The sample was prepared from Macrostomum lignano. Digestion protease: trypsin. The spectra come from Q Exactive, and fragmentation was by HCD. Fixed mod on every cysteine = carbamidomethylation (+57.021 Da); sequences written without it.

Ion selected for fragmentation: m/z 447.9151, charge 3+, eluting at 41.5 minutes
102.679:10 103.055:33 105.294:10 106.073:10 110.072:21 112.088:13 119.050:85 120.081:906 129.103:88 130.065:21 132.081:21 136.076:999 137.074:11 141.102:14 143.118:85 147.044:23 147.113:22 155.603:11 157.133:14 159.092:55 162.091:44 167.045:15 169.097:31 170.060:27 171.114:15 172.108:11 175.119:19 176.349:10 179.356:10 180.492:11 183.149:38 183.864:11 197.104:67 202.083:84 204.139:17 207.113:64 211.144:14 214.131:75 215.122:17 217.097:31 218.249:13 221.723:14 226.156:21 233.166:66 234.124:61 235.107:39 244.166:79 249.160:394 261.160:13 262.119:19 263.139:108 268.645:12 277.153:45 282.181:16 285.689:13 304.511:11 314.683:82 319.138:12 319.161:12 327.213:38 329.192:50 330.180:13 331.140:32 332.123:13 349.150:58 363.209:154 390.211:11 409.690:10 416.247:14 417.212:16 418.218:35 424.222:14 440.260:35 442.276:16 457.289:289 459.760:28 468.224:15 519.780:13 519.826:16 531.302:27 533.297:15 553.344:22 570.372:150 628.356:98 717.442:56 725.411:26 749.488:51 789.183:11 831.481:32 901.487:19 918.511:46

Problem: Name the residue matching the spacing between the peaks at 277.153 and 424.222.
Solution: The spacing comes out at 147.069. That corresponds to phenylalanine (F), residue mass 147.068.

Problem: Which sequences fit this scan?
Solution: YIFSNFIGRPK (prob. 99%)

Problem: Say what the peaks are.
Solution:
136.076	immonium Y
120.081	immonium F
249.160	a2
457.289	y4
570.372	y5
129.103	y1-18
143.118	internal-IG-28
202.083	internal-SN
244.166	y2
214.131	internal-GR
233.166	internal-IF-28
207.113	internal-FS-28
234.124	internal-NF-28
349.150	internal-FSN
717.442	y6
918.511	y8
277.153	b2
235.107	internal-FS
327.213	internal-IGR
440.260	y4-17
331.140	internal-FSN-18
831.481	y7
217.097	internal-FS-18
459.760	y8(2+)
553.344	y5-17
147.113	y1
226.156	y2-18
262.119	internal-NF
901.487	y8-17
171.114	internal-IG
533.297	y9(2+)
416.247	y7(2+)
424.222	b3
285.689	y5(2+)
261.160	internal-IF
112.088	immonium R-17

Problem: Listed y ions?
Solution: y1, y2, y4, y5, y6, y7, y8 and y9.

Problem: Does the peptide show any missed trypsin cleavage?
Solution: No site was missed.

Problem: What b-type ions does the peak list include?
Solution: b2 and b3.

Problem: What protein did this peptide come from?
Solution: Actin (A0A1I8IVW6), residues 186 to 196; number of other genes with the same peptide: 3.